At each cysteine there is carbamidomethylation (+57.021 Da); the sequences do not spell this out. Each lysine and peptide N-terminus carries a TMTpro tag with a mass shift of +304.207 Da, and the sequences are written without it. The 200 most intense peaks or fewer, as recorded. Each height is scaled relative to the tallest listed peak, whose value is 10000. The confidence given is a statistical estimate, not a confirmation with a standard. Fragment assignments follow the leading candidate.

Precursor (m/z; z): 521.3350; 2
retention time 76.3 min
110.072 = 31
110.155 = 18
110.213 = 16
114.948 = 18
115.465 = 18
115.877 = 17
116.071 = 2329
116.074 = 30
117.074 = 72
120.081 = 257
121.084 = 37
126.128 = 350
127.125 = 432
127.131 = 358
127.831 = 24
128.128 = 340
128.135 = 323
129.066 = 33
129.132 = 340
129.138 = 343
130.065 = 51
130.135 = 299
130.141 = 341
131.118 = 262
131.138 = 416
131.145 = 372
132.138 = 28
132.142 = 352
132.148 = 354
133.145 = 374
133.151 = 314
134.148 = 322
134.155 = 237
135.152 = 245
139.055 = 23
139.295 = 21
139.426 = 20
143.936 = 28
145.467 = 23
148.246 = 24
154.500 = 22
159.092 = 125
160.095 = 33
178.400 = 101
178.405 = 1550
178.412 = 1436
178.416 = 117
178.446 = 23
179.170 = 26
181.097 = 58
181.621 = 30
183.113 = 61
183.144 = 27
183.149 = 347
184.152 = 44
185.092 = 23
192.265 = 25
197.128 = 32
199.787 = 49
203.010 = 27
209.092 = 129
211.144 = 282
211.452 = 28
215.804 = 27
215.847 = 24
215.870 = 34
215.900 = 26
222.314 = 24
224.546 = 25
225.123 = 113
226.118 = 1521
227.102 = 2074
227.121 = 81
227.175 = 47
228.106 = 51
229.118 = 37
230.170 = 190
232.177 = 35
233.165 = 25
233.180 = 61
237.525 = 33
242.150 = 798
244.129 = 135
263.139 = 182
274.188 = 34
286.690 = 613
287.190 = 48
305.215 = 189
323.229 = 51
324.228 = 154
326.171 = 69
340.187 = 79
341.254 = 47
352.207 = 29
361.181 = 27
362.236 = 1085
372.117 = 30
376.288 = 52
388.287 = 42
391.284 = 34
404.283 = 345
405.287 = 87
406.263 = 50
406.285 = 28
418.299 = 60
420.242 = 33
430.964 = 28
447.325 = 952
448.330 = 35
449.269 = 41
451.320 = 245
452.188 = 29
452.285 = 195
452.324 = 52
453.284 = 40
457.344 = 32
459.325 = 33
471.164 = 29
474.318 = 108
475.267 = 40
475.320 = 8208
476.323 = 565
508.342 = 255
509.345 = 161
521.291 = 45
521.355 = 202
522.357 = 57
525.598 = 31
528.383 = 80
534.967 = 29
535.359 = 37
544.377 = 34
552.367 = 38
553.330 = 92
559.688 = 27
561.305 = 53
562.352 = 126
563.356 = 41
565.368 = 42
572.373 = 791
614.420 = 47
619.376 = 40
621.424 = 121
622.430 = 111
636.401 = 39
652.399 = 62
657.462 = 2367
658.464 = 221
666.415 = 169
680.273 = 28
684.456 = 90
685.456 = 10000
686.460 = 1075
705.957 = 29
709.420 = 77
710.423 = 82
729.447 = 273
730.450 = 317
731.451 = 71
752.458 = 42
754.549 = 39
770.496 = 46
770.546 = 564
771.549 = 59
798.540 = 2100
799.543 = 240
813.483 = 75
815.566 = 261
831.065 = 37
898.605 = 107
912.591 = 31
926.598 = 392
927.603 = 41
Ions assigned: y1 116.071 | y2 244.129 | b1 362.236 | b2 475.320 | b3 572.373 | b4 685.456 | b5 798.540 | b6 926.598 | y2-H2O 226.118 | y2-NH3 227.102 | y3-NH3 340.187 | y4-H2O 452.285 | a2 447.325 | a3 544.377 | a4 657.462 | a5 770.546 | a6 898.605 | internal-LP-CO 183.149 | internal-LP 211.144 | internal-LL 227.175 | internal-LQ 242.150 | internal-LPL 324.228 | cleaved tag 305.215 | reporter ion 126.128 | reporter ion 127.125 | reporter ion 127.131 | reporter ion 128.128 | reporter ion 128.135 | reporter ion 129.132 | reporter ion 129.138 | reporter ion 130.135 | reporter ion 130.141 | reporter ion 131.138 | reporter ion 131.145 | reporter ion 132.138 | reporter ion 132.142 | reporter ion 132.148 | reporter ion 133.145 | reporter ion 133.151 | reporter ion 134.148 | reporter ion 134.155 | reporter ion 135.152 | y1 iso1 117.074 | internal-LP-CO iso1 184.152 | y2-H2O iso1 227.121 | y2-NH3 iso1 228.106 | a2 iso1 448.330 | y4-H2O iso1 453.284 | b2 iso1 476.323 | a4 iso1 658.464 | b4 iso1 686.460 | a5 iso1 771.549 | b5 iso1 799.543 | b6 iso1 927.603
Sequence: GLPLLQP
How sure: 0.80
Not ruled out: GIPLLQP (0.15)
The I/L forms fit the peaks equally well.
Precursor neutral mass: 1040.655 Da

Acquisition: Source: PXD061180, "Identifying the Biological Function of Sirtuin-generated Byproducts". The sample was taken from Homo sapiens. The protein sample was treated with trypsin for digestion. Mass spectrometer: Orbitrap Fusion Lumos. Fragmentation method: HCD.